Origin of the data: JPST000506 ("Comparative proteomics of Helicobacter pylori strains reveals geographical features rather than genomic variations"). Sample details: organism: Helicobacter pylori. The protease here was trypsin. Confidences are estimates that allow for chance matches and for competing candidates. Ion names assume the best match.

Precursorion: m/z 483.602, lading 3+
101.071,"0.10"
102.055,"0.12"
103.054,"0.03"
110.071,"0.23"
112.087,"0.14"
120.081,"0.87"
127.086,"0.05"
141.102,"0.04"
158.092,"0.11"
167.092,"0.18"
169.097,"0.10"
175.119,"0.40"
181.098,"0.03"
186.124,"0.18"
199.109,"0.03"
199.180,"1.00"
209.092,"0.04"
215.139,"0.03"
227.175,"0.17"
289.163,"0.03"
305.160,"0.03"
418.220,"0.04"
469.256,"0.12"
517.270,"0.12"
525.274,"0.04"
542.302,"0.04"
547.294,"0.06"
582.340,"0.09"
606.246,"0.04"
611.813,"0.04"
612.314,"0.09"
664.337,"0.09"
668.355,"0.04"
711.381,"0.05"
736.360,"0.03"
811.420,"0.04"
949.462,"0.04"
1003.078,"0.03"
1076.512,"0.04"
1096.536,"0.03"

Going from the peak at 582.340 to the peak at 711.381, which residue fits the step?
A residue mass of 129.043, that of glutamate (E), matches the observed gap of 129.041.

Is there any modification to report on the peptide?
None to report.

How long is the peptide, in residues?
Number of residues: 11.

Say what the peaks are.
175.119 [y1], 469.256 [y3], 582.340 [y4], 711.381 [y5], 547.294 [y8^2], 611.813 [y9^2], 668.355 [y10^2], 227.175 [b2], 158.092 [y1-NH3], 305.160 [y2-NH3], 199.180 [a2], 102.055 [E immonium], 112.087 [R-NH3 immonium], 120.081 [F immonium]

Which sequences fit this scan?
* LIEPEREIFFR - confident, 99%

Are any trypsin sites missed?
1 left uncut: after R6.